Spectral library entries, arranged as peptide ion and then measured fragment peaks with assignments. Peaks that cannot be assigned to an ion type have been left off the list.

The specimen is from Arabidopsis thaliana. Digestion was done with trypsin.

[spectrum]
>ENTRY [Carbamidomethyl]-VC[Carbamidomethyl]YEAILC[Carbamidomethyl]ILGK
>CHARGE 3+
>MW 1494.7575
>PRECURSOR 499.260
"mass","Int.","assignment"
"703.417","99","y6"
"680.270","100","b5"
"609.234","71","b4"
"590.332","95","y5"
"524.183","11","C[Carbamidomethyl]YEA internal"
"480.191","22","b3"
"430.303","27","y4"
"387.204","29","ILC[Carbamidomethyl] internal"
"364.152","11","YEA internal"
"352.213","17","y6++"
"317.218","43","y3"
"317.128","62","b2"
"289.134","16","a2"
"274.122","39","LC[Carbamidomethyl] internal"
"246.127","18","LC[Carbamidomethyl]-CO internal"
"204.134","37","y2"
"186.123","9","y2-H2O"
Probability correct: 90%